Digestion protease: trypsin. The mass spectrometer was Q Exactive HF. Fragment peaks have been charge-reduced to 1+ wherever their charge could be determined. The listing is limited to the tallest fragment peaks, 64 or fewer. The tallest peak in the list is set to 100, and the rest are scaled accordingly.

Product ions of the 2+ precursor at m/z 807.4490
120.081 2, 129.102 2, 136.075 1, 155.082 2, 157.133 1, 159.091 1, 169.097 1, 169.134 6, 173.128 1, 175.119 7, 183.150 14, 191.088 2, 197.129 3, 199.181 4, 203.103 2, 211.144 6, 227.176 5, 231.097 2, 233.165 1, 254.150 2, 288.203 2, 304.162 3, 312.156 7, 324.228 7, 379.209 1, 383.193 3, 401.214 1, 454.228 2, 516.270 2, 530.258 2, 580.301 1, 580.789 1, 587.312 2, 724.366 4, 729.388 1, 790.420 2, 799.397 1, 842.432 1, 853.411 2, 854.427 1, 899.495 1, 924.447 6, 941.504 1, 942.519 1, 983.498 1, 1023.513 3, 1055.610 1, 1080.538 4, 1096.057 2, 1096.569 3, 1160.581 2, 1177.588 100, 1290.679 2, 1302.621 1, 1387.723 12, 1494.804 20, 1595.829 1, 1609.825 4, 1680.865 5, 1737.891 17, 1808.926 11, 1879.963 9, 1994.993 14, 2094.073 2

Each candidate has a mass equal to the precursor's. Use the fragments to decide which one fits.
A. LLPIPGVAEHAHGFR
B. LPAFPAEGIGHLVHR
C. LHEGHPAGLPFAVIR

A, which is LLPIPGVAEHAHGFR. The counts of b and y ions that match are 14 for A, 2 for B and 3 for C.

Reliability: very high
Fragment matches: 120.081 -> immonium F, 155.082 -> int(PG), 175.119 -> y1, 183.150 -> int(LP-CO), 199.181 -> a2, 211.144 -> int(LP), 227.176 -> b2, 254.150 -> int(PGV), 324.228 -> b3, 379.209 -> y3, 454.228 -> int(PGVAE), 516.270 -> y4, 580.301 -> y11-H2O²⁺, 580.789 -> y11-NH3²⁺, 587.312 -> y5, 724.366 -> y6, 853.411 -> y7, 924.447 -> y8, 1023.513 -> y9, 1080.538 -> y10, 1177.588 -> y11, 1290.679 -> y12, 1387.723 -> y13